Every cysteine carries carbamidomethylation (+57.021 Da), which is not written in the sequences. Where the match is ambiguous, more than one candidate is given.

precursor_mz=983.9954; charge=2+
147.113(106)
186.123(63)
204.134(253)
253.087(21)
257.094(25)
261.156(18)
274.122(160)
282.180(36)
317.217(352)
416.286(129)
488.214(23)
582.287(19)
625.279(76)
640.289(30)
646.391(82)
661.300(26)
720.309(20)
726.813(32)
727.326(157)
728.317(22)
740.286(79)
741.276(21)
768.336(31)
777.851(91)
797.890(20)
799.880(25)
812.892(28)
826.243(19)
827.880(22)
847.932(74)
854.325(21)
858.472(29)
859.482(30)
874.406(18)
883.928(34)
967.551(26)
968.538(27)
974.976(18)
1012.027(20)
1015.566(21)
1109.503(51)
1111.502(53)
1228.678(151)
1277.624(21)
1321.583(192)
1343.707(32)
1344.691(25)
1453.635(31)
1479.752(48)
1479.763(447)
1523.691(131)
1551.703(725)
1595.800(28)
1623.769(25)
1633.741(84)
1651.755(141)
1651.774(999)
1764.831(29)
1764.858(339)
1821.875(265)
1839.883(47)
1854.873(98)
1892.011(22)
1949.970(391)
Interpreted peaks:
| m/z | ion |
|---|---|
| 147.113 | y1 |
| 204.134 | y2 |
| 317.217 | y3 |
| 416.286 | y4 |
| 646.391 | y6 |
| 858.472 | y8 |
| 1479.763 | y13 |
| 797.890 | y14++ |
| 274.122 | b2 |
| 488.214 | b4 |
| 625.279 | b5 |
| 1109.503 | b9 |
| 1321.583 | b11 |
| 661.300 | b11++ |
| 726.813 | b12++ |
| 1551.703 | b13 |
| 186.123 | y2-H2O |
| 1633.741 | b14-NH3 |
| 974.976 | parent-H2O++ |
| 859.482 | y8 13C |
Match: LCVDHDNVRPDMVVLGK
Confidence: secure
Mods: only the fixed ones | Elemental formula: C83H139N25O26S2 | Theoretical neutral mass: 1965.9765 Da | Precursor mass error: -0.1 ppm | Matched intensity: 43% | Bond coverage: 11 of 16 | Source protein: Ornithine aminotransferase (NEMVEDRAFT_v1g159041, A7RIC3)

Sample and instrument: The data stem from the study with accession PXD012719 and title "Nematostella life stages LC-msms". The sample was prepared from Nematostella vectensis. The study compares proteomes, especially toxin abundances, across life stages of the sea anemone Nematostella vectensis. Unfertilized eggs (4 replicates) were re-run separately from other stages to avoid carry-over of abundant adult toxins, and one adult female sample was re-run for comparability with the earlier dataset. Digested with trypsin. Recorded on Q Exactive. Note that fragments of known charge are reported as if singly charged.